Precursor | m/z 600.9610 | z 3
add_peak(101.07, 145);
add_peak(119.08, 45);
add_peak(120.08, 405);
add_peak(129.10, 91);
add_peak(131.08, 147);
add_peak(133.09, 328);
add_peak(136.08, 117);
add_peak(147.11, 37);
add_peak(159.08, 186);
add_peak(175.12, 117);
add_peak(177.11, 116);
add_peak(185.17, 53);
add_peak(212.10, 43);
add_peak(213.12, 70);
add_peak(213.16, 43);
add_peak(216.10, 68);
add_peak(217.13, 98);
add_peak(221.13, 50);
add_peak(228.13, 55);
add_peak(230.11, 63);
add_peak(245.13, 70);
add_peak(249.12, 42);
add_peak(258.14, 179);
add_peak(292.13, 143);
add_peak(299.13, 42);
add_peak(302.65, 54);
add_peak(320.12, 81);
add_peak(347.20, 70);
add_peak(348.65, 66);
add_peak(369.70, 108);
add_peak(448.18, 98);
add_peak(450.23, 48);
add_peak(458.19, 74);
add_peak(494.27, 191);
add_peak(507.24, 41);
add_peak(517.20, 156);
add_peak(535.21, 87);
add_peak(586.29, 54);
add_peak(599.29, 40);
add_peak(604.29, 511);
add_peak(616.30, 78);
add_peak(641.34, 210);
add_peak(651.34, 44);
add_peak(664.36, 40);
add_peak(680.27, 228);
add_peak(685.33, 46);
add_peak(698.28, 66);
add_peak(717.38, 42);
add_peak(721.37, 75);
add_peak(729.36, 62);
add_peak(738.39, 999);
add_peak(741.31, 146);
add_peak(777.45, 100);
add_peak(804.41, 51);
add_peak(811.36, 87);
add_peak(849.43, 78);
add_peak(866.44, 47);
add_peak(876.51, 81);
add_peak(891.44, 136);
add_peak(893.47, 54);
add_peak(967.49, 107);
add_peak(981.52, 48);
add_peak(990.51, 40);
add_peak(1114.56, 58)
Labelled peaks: 147.11 is y1 +K, 450.23 is y4 +STD, 507.24 is y5 +G, 604.29 is y6 +P, 302.65 is y6^2+, 717.38 is y7 +L, 804.41 is y8 +S, 891.44 is y9 +S, 990.51 is y10 +V, 320.12 is b2 +(cam)-DF, 448.18 is b3 +Q, 535.21 is b4 +S, 698.28 is b5 +Y, 811.36 is b6 +I, 129.10 is y1-H2O, 586.29 is y6-H2O, 517.20 is b4-H2O, 680.27 is b5-H2O, 292.13 is a2, 458.19 is int. PGSTD, 101.07 is imm. Q, 120.08 is imm. F, 136.08 is imm. Y
Call: (cam)-DFQSYIVSSLPGSTDK - 40%; alternatively D(cam)FQSYIVSSLPGSTDK - 30%
Positional isomers that this scan does not fully resolve.
Precursor neutral mass: 1799.861 Da

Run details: The sample is from Saccharomyces cerevisiae. Recorded for this sample: material: mitochondria. The peptides result from digestion with trypsin. Acquired on Orbitrap Exploris 480.